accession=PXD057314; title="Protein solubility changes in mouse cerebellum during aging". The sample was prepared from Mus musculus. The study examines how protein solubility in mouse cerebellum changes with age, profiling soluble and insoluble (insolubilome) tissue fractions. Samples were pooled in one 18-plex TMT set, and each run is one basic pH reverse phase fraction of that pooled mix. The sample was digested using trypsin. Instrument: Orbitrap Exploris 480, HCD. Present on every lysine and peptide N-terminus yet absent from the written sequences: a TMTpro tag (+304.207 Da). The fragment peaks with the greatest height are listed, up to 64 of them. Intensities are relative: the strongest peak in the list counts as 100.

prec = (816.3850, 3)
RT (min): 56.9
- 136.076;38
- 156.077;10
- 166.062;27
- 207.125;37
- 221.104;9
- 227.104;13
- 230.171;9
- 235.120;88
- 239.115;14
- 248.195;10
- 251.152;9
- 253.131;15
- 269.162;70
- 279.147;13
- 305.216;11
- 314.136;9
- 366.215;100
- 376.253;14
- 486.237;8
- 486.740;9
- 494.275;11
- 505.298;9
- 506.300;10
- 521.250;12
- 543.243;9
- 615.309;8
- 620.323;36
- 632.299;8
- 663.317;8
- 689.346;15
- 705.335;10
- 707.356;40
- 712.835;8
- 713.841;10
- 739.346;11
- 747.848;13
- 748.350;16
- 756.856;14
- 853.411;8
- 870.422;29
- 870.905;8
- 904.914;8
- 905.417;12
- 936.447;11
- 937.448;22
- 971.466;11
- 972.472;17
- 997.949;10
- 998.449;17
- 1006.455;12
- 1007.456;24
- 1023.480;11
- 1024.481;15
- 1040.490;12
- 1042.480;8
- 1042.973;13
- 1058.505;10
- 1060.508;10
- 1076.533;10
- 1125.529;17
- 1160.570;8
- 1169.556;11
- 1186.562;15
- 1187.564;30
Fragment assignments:
366.22  y3
235.12  internal-PH
269.16  y2
707.36  b4
136.08  immonium Y
207.13  internal-PH-CO
620.32  b3
870.42  b5
748.35  b11-NH3++ isotope
1186.56  b8
689.35  b4-H2O
239.12  internal-HT
376.25  b1
747.85  b11-NH3++
227.10  internal-PE
1040.49  b7-H2O
905.42  y17-H2O++
305.22  cleaved tag
971.47  b6
1023.48  y10
494.28  y5
936.45  y9
1058.51  b7
221.10  internal-HT-H2O
314.14  internal-SPE
505.30  b2
251.15  y2-H2O
712.84  b10++
870.91  y16++
Rank 1: AEDSYTSQHTSPESEGAPHL 0.99
PTMs: only the fixed ones | Molecular formula: C97[13C]7H156N26[15N]2O40 | Precursor mass error: +5.0 ppm | Share of listed intensity explained: 61% | Bonds covered: 13 of 19 | Protein match: Epidermal growth factor receptor kinase substrate 8-like protein 2 (Eps8l2, Q99K30) | Protein's organism: Mus musculus | Residues the ladder does not order: H9-T10, P12-E15, G16-A17, H19-L20